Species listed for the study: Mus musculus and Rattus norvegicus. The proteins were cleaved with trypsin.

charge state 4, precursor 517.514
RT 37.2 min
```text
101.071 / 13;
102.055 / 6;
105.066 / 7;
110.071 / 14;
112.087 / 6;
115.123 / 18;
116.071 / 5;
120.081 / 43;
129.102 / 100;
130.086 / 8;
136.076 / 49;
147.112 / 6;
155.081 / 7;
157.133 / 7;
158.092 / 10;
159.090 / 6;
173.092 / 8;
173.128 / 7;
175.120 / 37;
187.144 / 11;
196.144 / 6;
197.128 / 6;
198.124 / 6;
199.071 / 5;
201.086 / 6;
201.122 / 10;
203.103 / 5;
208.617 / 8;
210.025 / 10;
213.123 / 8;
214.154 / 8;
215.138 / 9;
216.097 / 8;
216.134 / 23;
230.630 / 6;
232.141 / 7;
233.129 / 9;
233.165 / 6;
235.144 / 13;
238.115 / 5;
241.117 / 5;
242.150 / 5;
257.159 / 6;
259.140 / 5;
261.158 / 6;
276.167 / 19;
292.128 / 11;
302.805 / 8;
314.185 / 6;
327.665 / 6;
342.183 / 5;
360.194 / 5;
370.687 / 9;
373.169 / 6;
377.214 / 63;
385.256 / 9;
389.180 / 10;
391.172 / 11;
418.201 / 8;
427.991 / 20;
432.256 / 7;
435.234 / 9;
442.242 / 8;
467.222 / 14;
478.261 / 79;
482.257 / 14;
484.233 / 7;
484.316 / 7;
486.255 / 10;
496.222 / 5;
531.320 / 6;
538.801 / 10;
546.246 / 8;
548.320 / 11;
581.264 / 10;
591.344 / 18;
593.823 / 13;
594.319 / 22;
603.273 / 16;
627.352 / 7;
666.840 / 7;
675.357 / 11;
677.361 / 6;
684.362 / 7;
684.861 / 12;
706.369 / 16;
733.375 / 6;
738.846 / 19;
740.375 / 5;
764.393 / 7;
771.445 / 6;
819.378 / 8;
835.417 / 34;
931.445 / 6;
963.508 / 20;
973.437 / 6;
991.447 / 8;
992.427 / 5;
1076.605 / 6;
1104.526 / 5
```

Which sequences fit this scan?
* SKSQDGPYQIKEDITTTR (almost certain)

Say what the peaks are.
101.071 Imm-Q, 102.055 Imm-E, 112.087 Imm-R-NH3, 136.076 Imm-Y, 155.081 internal GP, 158.092 y1-NH3, 175.120 y1, 187.144 internal IT-CO, 197.128 internal IT-H2O, 198.124 b2-H2O, 203.103 internal TT, 214.154 internal QI-CO, 215.138 internal IT, 216.097 internal SQ, 216.134 b2, 230.630 y4-H2O(2+), 242.150 internal QI, 259.140 y2-NH3, 276.167 y2, 292.128 internal YQ, 373.169 internal KED, 377.214 y3, 389.180 internal PYQ, 478.261 y4, 482.257 y8(2+), 486.255 internal IKED, 496.222 b9(2+), 538.801 y9(2+), 546.246 b5, 591.344 y5, 593.823 y10-H2O(2+), 594.319 y10-NH3(2+), 603.273 b6, 675.357 y11-H2O(2+), 684.362 y11(2+), 706.369 y6, 738.846 b13(2+), 835.417 y7, 963.508 y8, 973.437 b9-H2O, 991.447 b9, 1076.605 y9, 1104.526 b10

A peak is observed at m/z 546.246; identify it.
At m/z 546.246 the ion is b5, which denotes the first 5 residues (SKSQD), charge 1+.

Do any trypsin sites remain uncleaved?
The enzyme failed to cut after K2 and K11, giving a count of 2.

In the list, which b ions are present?
b2, b5, b6, b9, b10 and b13.